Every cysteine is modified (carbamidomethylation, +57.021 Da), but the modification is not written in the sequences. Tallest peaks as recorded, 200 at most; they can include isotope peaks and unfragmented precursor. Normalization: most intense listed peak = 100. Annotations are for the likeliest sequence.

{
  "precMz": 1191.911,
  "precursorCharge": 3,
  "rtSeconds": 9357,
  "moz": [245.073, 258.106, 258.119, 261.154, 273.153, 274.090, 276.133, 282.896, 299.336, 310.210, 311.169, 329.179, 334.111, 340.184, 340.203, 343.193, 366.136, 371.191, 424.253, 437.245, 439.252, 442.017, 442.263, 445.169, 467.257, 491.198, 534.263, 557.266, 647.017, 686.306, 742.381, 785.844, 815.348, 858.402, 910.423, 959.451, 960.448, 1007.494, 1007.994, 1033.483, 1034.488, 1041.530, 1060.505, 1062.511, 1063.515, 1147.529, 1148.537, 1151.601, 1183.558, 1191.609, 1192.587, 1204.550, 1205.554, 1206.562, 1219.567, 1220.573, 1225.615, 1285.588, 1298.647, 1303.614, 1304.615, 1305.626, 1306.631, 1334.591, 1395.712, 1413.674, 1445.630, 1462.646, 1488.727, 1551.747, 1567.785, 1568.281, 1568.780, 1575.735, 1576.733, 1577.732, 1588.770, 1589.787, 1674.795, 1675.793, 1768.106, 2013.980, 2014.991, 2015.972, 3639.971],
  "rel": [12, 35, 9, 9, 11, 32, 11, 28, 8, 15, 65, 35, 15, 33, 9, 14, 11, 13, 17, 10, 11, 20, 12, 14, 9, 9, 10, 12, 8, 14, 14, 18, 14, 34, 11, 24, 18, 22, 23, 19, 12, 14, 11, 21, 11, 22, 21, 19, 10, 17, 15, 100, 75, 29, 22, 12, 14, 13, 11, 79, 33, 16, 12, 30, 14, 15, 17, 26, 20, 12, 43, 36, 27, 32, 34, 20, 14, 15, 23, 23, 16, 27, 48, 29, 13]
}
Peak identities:
1033.483	y8
1219.567	y9 +W
1334.591	y10 +D
1462.646	y11 +Q
1575.735	y12 +I
1674.795	y13 +V
2013.980	y16 +PEI
1007.494	y16²⁺
258.106	b3 +AEG
371.191	b4 +L
557.266	b5 +W
686.306	b6 +E
815.348	b7 +E
1041.530	b9 +LL
1285.588	b11 +DE
1445.630	y11-NH3
1062.511	y17-H2O²⁺
910.423	b8-H2O
343.193	a4
311.169	int(SQL-H2O)
329.179	int(SQL)
340.184	int(PEI)
439.252	int(PEIV)
445.169	int(WEE)
1007.994	y16²⁺+i
1034.488	y8+i
1220.573	y9+i
1576.733	y12+i
1577.732	y12+2i
1675.793	y13+i
2014.991	y16+i
Peptide call: AEGLWEELLDEFQPEIVIQDWYEESQLHK [very high]
PTMs: none
Elemental formula: C164H237N37O53
Share of listed intensity explained: 39%
Residues whose order the peaks leave open: A1-G3, D10-E11, F12-Q13, P14-I16, Y22-K29

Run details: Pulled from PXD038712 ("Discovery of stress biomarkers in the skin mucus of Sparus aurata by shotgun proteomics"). This sample is of Sparus aurata origin. Sample details: material: skin mucus; treatment: hypoxia. The sample was digested using trypsin. Run on Q Exactive.